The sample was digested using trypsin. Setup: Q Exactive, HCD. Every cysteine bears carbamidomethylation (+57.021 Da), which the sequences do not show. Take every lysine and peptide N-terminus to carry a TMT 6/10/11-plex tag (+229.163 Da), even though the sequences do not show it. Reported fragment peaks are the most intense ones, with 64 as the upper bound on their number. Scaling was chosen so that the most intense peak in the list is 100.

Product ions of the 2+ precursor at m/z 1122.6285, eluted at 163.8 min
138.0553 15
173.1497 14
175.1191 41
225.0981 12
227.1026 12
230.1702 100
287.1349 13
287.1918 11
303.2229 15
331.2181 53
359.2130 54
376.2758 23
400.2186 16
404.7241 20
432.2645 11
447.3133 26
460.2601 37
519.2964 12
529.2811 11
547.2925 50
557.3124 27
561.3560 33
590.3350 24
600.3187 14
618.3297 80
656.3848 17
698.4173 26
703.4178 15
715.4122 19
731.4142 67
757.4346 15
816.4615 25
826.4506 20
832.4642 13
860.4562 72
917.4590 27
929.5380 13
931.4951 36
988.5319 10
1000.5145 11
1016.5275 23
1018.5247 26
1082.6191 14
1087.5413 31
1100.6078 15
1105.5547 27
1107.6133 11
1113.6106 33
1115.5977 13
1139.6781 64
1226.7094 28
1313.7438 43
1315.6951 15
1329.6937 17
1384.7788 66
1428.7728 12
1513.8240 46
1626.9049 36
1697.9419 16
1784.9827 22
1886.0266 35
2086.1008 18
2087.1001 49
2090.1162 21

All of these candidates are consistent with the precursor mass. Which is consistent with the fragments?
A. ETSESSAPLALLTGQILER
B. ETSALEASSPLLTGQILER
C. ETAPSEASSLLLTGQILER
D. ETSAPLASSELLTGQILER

The answer is B, ETSALEASSPLLTGQILER. Ion types: b and y; matched: 12 for A, 24 for B, 10 for C and 14 for D.

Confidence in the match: fairly high
Ions assigned:
y1	175.1191
whole tag	230.1702
y2-NH3	287.1349
a1	331.2181
b1	359.2130
y3-NH3	400.2186
a2	432.2645
b2	460.2601
a3	519.2964
b3-H2O	529.2811
b3	547.2925
a4	590.3350
b4-H2O	600.3187
b4	618.3297
a5	703.4178
y6	715.4122
b5	731.4142
y7	816.4615
a6	832.4642
b6	860.4562
y8	929.5380
b7	931.4951
b8-H2O	1000.5145
b8	1018.5247
b9-H2O	1087.5413
b9	1105.5547
precursor-H2O(2+)	1113.6106
y10	1139.6781
y11	1226.7094
y12	1313.7438
b11	1315.6951
y13	1384.7788
b12	1428.7728
y14	1513.8240
y15	1626.9049
y16	1697.9419
y17	1784.9827
y18	1886.0266